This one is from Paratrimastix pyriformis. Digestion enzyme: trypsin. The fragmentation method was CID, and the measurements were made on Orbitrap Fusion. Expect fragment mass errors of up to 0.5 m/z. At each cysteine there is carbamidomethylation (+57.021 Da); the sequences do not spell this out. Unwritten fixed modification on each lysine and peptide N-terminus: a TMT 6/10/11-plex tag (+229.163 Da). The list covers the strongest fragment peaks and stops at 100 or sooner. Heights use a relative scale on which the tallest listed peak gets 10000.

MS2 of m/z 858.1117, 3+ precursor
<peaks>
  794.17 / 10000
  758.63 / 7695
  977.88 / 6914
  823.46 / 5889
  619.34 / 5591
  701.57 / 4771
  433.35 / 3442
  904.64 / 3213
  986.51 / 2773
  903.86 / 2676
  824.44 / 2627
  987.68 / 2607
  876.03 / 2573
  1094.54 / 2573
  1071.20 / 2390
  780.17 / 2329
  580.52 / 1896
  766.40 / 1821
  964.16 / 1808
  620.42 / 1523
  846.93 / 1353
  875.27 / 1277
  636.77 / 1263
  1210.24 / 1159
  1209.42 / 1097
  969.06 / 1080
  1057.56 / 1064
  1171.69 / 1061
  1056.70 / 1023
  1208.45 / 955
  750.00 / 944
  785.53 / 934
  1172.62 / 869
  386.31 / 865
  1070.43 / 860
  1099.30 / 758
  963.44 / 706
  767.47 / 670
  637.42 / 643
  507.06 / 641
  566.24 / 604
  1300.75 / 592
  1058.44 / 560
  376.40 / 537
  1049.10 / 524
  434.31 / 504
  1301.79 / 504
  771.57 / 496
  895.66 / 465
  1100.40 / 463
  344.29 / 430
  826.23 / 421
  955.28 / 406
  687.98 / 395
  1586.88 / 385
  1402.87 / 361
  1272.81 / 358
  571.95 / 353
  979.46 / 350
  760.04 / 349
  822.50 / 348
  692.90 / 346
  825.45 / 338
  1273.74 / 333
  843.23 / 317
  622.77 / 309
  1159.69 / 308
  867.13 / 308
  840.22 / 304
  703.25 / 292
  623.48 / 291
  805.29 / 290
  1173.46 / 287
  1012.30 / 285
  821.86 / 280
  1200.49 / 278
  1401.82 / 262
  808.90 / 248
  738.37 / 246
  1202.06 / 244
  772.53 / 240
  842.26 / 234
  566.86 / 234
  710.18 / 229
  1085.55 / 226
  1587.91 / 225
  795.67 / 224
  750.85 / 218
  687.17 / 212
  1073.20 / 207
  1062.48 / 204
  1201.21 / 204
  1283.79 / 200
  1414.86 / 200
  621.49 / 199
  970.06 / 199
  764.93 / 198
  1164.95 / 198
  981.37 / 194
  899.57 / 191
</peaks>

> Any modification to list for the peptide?
No.

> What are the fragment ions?
376.40  y1 +K
433.35  y2 +G
619.34  y3 +W
766.40  y4 +F
823.46  y5 +G
986.51  y6 +Y
1057.56  y7 +A
1171.69  y8 +N
1300.75  y9 +E
386.31  b1 +R
738.37  b5
1159.69  b8 +CNF
580.52  b8^2
1272.81  b9 +L
636.77  b9^2
1401.82  b10 +E
701.57  b10^2
758.63  b11^2 +N
1586.88  b12 +A
794.17  b12^2
875.27  b13^2 +Y
903.86  b14^2 +G
977.88  b15^2 +F
1070.43  b16^2 +W
434.31  y2 iso1
620.42  y3 iso1
767.47  y4 iso1
824.44  y5 iso1
1058.44  y7 iso1
1172.62  y8 iso1
1273.74  b9 iso1
1301.79  y9 iso1
1587.91  b12 iso1

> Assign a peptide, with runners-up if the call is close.
RPPSACNFLENAYGFWGK - 0.99

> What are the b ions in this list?
b1, b5, b8, b9, b10, b11, b12, b13, b14, b15 and b16.

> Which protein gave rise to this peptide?
AP complex subunit sigma (PAPYR_1738, A0ABQ8UU79), residues 42 to 59.

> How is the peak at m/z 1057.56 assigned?
m/z 1057.56 is assigned as y7, that is, the last 7 residues (AYGFWGK), charge 1+.